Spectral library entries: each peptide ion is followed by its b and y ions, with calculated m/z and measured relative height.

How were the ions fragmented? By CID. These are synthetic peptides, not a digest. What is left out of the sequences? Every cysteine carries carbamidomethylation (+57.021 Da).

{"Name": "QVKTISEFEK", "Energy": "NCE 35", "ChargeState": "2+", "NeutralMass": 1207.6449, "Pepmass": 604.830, "peak_mz": [228.1343,276.1554,285.6841,320.1529,329.2001,356.2292,423.2238,427.2187,457.2769,491.2662,540.8004,552.2664,570.3610,639.2985,657.3930,752.3825,786.4356,853.4302,933.5040,981.5251,1062.5466,1080.5935], "RelativeIntensity": [10,17,2,1,8,3,49,8,16,69,66,37,20,51,3,30,10,100,12,99,74,13], "ion": ["b2","y2","b5^2","y5^2","b6^2","b3","y3","y7^2","b4","y8^2","y9^2","y4","b5","y5","b6","y6","b7","y7","b8","y8","b9","y9"]}

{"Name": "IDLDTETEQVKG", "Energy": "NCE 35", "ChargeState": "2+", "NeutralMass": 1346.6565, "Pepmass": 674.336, "peak_mz": [204.1343,229.1183,303.2027,342.2024,395.7007,431.2613,446.2245,457.2293,558.2770,560.2800,560.3038,636.8195,661.3515,687.3196,788.3672,790.3941,891.4418,917.4099,1006.4688,1045.4684,1119.5529,1144.5369,1234.5797], "RelativeIntensity": [17,20,12,11,1,17,2,24,14,64,64,5,41,16,8,37,59,14,51,19,50,100,14], "ion": ["y2","b2","y3","b3","y7^2","y4","y8^2","b4","b5","y10^2","y5","b11^2","y6","b6","b7","y7","y8","b8","y9","b9","y10","b10","y11"]}

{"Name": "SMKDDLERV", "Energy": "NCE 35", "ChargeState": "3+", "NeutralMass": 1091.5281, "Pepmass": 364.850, "peak_mz": [118.0863,137.5973,174.0910,202.1186,219.0798,231.6045,258.6606,274.1874,289.1180,316.1741,345.6600,347.1747,373.6876,403.2299,410.1813,437.7351,462.2017,488.2318,503.2553,516.3140,577.2286,631.3409,690.3127,746.3679,874.4629], "RelativeIntensity": [2,1,1,2,11,1,8,9,12,4,27,5,1,88,4,100,5,12,36,7,21,1,2,1,1], "ion": ["y1","y2^2","b3^2","y3^2","b2","b4^2","y4^2","y2","b5^2","y5^2","b6^2","b3","y6^2","y3","b7^2","y7^2","b4","b8^2","y8^2","y4","b5","y5","b6","y6","y7"]}